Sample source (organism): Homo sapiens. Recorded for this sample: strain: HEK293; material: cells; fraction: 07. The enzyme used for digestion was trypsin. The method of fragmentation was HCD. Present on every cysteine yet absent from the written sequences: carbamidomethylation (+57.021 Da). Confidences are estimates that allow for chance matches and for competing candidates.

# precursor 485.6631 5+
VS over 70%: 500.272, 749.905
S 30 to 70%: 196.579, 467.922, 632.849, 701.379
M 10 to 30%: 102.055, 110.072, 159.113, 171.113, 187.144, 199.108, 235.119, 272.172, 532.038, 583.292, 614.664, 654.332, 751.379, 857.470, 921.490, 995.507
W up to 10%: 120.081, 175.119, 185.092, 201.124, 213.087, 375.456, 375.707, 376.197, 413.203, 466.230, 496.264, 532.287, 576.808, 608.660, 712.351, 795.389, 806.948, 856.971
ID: TPTPSVETLPHLRPFPASSHPR
Certainty: 0.99
Mods: none
Chemical formula: C109H170N32O31
Precursor error: +3.4 ppm
Cleavages seen: 12 of 21
Source protein: Calmodulin-regulated spectrin-associated protein 1 (CAMSAP1, Q5T5Y3)
Organism: Homo sapiens
Neutral mass: 2423.279 Da
Order not shown by the fragments: T1-P2, T3-E7, T8-L9, L12-R13, P14-F15, S19-H20
Peak assignments:
mz,ion
102.055,Imm-E
110.072,Imm-H
120.081,Imm-F
171.113,a2
175.119,y1
185.092,int(PS)
199.108,b2
235.119,int(PH)
272.172,y2
376.197,y7++
413.203,int(PSVE)
466.230,b5-H2O
467.922,y12+++
496.264,y4
500.272,y13+++
583.292,y5
614.664,b17+++
632.849,y11++
654.332,y6
701.379,y12++
712.351,b7
749.905,y13++
751.379,y7
795.389,b8-H2O
856.971,y15++
857.470,y15++ isotope
995.507,y9